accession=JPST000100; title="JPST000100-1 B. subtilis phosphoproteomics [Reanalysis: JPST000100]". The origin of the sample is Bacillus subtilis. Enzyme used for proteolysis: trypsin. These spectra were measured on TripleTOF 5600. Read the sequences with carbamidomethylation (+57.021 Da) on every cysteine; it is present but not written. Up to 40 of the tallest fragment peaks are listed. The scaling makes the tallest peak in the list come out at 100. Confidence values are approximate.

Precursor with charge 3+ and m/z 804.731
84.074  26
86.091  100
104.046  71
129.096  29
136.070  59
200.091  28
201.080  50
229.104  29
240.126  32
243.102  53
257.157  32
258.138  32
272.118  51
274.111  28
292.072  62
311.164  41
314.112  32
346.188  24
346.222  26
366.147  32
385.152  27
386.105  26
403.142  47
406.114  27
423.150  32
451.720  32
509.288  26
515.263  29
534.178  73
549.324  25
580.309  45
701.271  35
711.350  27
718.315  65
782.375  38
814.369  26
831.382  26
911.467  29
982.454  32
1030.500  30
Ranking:
1. MCNQIAIAAGMIGVAEAMAYAQK | 90%
Modified residues: only the fixed ones
Formula: C102H170N28O31S4
Theoretical neutral mass: 2411.1470 Da
Backbone bonds with an ion: 9 of 22
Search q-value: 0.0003
Measured neutral mass: 2411.171 Da
Ions assigned: internal MAY 366.147, b3 406.114, b4 534.178, y5 580.309, b6-NH3 701.271, y6 711.350, b6 718.315, y7 782.375, b7-NH3 814.369, b7 831.382, y9 982.454, b10 1030.500